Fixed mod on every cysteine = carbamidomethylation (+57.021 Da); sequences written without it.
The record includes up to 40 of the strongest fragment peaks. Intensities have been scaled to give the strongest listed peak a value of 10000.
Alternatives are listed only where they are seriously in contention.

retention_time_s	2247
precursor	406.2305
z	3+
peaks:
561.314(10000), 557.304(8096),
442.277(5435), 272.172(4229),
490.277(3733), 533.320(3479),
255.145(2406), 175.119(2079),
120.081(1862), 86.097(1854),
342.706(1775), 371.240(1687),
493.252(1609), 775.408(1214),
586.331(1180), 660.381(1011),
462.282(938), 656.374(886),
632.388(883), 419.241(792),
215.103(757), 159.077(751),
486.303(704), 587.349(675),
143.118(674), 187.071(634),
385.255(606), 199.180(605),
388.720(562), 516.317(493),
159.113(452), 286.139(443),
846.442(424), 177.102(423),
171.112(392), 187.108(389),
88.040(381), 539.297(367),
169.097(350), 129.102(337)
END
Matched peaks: 175.12 is y1 +R, 272.17 is y2 +P, 371.24 is y3 +V, 442.28 is y4 +A, 557.30 is y5 +D, 656.37 is y6 +V, 419.24 is b3 +RVY, 490.28 is b4 +A, 561.31 is b5 +A, 660.38 is b6 +V, 775.41 is b7 +D, 846.44 is b8 +A, 255.15 is y2-NH3, 539.30 is y5-H2O, 120.08 is b2-NH3++, 462.28 is a4, 533.32 is a5, 632.39 is a6, 143.12 is int AV-CO, 159.08 is int DA-CO, 171.11 is int AV, 187.07 is int DA, 187.11 is int VD-CO, 215.10 is int VD, 286.14 is int AVD, 88.04 is immonium D
Likeliest peptide: RVYAAVDAVPR - 0.99
Precursor mass error: -2.2 ppm | Share of listed intensity explained: 82% | Bond coverage: 8 of 10

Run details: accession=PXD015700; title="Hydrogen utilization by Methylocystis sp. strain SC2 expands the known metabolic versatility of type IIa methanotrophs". Sample from Methylocystis hydrogenophila. Sample conditions: strain: SC2; material: cells. For digestion, trypsin was used. Measurements were performed with Q Exactive as the instrument.